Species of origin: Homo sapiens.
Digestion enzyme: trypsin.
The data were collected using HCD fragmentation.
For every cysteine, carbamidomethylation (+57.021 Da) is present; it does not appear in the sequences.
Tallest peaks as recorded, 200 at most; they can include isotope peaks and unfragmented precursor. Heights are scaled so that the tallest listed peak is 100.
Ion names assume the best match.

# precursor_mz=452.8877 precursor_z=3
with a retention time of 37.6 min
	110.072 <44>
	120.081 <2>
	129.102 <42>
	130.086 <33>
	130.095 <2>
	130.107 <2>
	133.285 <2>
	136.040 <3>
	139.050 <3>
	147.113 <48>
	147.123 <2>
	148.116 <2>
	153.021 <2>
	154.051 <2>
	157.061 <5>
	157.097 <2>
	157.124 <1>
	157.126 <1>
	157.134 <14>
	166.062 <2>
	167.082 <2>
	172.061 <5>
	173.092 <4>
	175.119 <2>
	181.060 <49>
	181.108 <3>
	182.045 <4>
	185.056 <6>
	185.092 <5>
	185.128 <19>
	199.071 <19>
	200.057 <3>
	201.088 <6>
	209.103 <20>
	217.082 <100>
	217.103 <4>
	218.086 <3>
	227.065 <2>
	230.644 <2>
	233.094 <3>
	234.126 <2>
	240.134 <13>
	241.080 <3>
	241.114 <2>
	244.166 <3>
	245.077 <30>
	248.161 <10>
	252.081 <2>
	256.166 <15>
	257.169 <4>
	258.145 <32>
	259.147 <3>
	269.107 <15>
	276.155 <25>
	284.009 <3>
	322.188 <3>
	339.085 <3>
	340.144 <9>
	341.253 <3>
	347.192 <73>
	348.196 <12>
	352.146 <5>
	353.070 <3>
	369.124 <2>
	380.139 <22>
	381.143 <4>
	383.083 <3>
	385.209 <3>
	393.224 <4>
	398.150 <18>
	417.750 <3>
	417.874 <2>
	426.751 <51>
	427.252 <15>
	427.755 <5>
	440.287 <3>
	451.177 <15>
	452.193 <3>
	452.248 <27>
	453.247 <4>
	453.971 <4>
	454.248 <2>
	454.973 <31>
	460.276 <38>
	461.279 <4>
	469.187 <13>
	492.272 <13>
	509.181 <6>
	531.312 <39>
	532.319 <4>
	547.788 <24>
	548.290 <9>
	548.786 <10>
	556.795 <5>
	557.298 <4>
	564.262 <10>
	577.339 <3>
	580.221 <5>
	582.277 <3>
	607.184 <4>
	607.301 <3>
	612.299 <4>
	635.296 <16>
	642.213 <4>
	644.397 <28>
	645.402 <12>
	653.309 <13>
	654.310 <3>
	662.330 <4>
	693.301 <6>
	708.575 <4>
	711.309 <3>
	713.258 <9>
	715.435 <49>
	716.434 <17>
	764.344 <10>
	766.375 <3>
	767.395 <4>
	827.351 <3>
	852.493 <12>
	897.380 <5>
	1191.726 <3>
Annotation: 147.113 = y1, 276.155 = y2, 347.192 = y3, 460.276 = y4, 230.644 = y4(2+), 531.312 = y5, 644.397 = y6, 715.435 = y7, 852.493 = y8, 426.751 = y8(2+), 492.272 = y9(2+), 556.795 = y10(2+), 245.077 = b2, 642.213 = b5, 713.258 = b6, 897.380 = b8, 129.102 = y1-18, 130.086 = y1-17, 258.145 = y2-18, 547.788 = y10-18(2+), 227.065 = b2-18, 217.082 = a2, 157.134 = AL-28 internal, 173.092 = AE-28 internal, 181.108 = HA-28 internal, 185.128 = AL internal, 201.088 = AE internal, 209.103 = HA internal, 256.166 = ALA internal, 269.107 = MH internal, 322.188 = HAL internal, 340.144 = MHA internal, 380.139 = EMH-18 internal, 385.209 = AIAE internal, 393.224 = HALA internal, 398.150 = EMH internal, 469.187 = EMHA internal, 110.072 = imm H, 130.107 = y1-18 M+1, 148.116 = y1 M+1, 218.086 = a2 M+1, 257.169 = ALA internal M+1, 259.147 = y2-18 M+1, 348.196 = y3 M+1, 381.143 = EMH-18 internal M+1, 427.252 = y8(2+) M+1, 427.755 = y8(2+) M+2, 461.279 = y4 M+1, 532.319 = y5 M+1, 548.290 = y10-18(2+) M+1, 557.298 = y10(2+) M+1, 645.402 = y6 M+1, 716.434 = y7 M+1
Best hit: DEEMHALAIAEK
Posterior probability: 99%
PTMs: none
Chemical formula: C57H93N15O21S
Calculated mass: 1355.6391 Da
Precursor error: +1.6 ppm
Protein: Coiled-coil domain-containing protein 146 (CCDC146, Q8IYE0)
Position in protein: 875-886
Protein's organism: Homo sapiens
Observed mass: 1355.641 Da
Stretches of unproven order: D1-E2